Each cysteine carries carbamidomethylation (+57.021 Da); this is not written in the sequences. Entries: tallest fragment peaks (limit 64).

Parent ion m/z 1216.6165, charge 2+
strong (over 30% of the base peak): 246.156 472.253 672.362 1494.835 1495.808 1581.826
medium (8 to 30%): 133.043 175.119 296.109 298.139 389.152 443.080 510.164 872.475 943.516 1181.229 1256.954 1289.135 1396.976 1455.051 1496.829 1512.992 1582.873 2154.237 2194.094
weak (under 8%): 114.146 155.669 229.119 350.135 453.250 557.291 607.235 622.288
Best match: VECYGELSPLNQVASISIPEAR
Posterior probability: 90%
Theoretical neutral mass: 2431.2053 Da
Precursor mass error: +5.4 ppm
Share of listed intensity explained: 54%
Backbone bonds with an ion: 9 of 21
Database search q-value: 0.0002
Neutral mass: 2431.218 Da
Marked peaks:
  175.119 y(1)+
  246.156 y(2)+
  472.253 y(4)+
  672.362 y(6)+
  872.475 y(8)+
  943.516 y(9)+
  1494.835 y(14)+
  229.119 b(2)+
  389.152 b(3)+
  298.139 internal-PEA
  350.135 internal-YGE
  510.164 internal-ECYG
  133.043 imm(C(cam))

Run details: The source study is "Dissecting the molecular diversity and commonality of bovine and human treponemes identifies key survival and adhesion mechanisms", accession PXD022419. Sample conditions: material: cell pellet. Digested with trypsin. MS instrument: Q Exactive.